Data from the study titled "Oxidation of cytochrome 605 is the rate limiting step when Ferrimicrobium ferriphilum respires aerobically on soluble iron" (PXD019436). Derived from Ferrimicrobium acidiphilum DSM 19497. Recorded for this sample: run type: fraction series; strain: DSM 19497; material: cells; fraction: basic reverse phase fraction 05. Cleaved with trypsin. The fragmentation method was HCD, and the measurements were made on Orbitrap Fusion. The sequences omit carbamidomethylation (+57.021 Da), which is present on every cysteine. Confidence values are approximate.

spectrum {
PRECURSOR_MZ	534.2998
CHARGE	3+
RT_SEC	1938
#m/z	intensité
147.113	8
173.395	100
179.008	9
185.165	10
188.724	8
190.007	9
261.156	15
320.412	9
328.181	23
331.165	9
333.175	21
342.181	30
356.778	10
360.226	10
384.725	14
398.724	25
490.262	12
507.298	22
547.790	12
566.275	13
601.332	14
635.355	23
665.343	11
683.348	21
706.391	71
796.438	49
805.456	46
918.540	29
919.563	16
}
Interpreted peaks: 147.113 -> y1 +K; 261.156 -> y2 +N; 360.226 -> y3 +V; 507.298 -> y4 +F; 635.355 -> y5 +Q; 706.391 -> y6 +A; 805.456 -> y7 +V; 918.540 -> y8 +L; 683.348 -> b6; 342.181 -> b6²⁺; 796.438 -> b7 +L; 398.724 -> b7²⁺; 490.262 -> y4-NH3; 566.275 -> b5-H2O; 665.343 -> b6-H2O; 333.175 -> b6-H2O²⁺
Candidates: {"PVYHSVLVAQFVNK": "almost certain"}
Calculated mass: 1599.8773 Da | Intensity explained: 63% | Cleavages seen: 8 of 13 | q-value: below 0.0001 | Protein: Small ribosomal subunit protein uS7 (rpsG, A0A0D8FWS8) | Location: 16-29 | Observed mass: 1599.878 Da | Termini: one end was not made by the enzyme | Order not fixed by the main ion series: P1-V6